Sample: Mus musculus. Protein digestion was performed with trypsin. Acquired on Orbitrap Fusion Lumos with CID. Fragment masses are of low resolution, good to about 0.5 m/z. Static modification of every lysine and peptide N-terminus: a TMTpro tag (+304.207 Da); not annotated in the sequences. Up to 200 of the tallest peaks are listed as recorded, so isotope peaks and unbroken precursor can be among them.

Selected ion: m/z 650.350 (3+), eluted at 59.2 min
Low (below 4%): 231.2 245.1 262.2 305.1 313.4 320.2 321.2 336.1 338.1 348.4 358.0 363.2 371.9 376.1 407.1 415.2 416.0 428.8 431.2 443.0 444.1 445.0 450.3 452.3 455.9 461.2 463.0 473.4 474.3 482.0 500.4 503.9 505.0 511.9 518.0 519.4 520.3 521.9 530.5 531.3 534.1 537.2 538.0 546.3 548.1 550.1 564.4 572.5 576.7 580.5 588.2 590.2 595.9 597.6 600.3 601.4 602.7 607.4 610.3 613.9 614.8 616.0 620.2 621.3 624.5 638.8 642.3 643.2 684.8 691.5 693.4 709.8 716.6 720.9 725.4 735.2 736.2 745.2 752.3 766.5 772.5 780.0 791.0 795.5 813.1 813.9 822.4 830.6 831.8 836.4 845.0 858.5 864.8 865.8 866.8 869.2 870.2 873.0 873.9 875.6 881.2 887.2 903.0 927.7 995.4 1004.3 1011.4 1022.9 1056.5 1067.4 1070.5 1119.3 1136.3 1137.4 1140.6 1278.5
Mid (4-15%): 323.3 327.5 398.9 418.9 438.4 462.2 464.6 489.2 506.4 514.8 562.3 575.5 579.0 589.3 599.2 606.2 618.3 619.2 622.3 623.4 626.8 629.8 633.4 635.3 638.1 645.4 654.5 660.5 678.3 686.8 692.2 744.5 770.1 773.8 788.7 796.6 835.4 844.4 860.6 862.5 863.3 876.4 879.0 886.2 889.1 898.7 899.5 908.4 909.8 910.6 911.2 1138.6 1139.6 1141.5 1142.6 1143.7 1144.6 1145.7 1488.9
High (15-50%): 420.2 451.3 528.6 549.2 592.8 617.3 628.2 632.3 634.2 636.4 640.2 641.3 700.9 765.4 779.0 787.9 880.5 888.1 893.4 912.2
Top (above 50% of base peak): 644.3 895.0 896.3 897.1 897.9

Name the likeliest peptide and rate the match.
RPLAANEQSESSLSR
Confidence: 99%
Could also be: none close

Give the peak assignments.
| m/z | ion |
|---|---|
| 262.2 | y2 |
| 462.2 | y4 |
| 528.6 | b7^2 |
| 549.2 | y5 |
| 550.1 | y5 isotope |
| 592.8 | b8^2 |
| 636.4 | b9^2 |
| 640.2 | y12^2 |
| 644.3 | precursor-H2O^3 |
| 678.3 | y6 |
| 700.9 | b10^2 |
| 744.5 | b11^2 |
| 765.4 | y7 |
| 766.5 | y7 isotope |
| 779.0 | b12-H2O^2 |
| 787.9 | b12^2 |
| 835.4 | b13-H2O^2 |
| 879.0 | b14-H2O^2 |
| 888.1 | b14^2 |
| 893.4 | y8 |
| 1278.5 | y12 |

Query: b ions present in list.
b7, b8, b9, b10, b11, b12 and b14.

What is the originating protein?
Expressed sequence AU018091 (AU018091, E9PWS4), residues 66 to 80.

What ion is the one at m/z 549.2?
Peak at m/z 549.2, assigned y5: the last 5 residues (SSLSR), charge 1+.